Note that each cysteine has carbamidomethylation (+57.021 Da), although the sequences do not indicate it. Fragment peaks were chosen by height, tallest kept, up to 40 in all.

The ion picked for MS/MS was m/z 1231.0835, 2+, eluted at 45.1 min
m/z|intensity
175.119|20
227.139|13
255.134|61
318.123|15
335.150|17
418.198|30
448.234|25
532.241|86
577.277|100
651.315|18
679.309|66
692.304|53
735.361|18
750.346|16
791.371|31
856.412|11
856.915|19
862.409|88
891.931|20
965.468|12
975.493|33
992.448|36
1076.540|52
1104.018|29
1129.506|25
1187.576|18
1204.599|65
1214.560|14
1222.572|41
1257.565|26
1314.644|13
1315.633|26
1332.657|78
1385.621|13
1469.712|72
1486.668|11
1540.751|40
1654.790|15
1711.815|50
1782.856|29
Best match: (+26.02)-IDYNFAGNAHQQTIAVDELCR (good)
Modified residues: an acetaldehyde adduct on the N-terminus; Theoretical neutral mass: 2460.1492 Da; Error: +1.3 ppm; Intensity explained: 99%; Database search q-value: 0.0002; Neutral mass: 2460.152 Da; Residues whose order the peaks leave open: I1-D2
Peak assignments:
| m/z | ion |
|---|---|
| 175.119 | y1 |
| 227.139 | a2 |
| 255.134 | b2 |
| 318.123 | y2-NH3 |
| 335.150 | y2 |
| 418.198 | b3 |
| 448.234 | y3 |
| 532.241 | b4 |
| 577.277 | y4 |
| 651.315 | a5 |
| 679.309 | b5 |
| 692.304 | y5 |
| 735.361 | y12++ |
| 750.346 | b6 |
| 791.371 | y6 |
| 856.412 | y15++ |
| 856.915 | y15++ M+1 |
| 862.409 | y7 |
| 891.931 | y16++ |
| 965.468 | y17++ |
| 975.493 | y8 |
| 992.448 | b9 |
| 1076.540 | y9 |
| 1104.018 | y19++ |
| 1129.506 | b10 |
| 1187.576 | y10-NH3 |
| 1204.599 | y10 |
| 1222.572 | parent-NH3++ |
| 1257.565 | b11 |
| 1314.644 | y11-H2O |
| 1315.633 | y11-NH3 |
| 1332.657 | y11 |
| 1385.621 | b12 |
| 1469.712 | y12 |
| 1486.668 | b13 |
| 1540.751 | y13 |
| 1654.790 | y14 |
| 1711.815 | y15 |
| 1782.856 | y16 |

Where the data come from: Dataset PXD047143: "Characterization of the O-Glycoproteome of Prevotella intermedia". The material is from Prevotella intermedia ATCC 25611 = DSM 20706. Experimental condition: strain: ATCC 25611. Digest: trypsin. Mass spectrometer used: Orbitrap Fusion Lumos.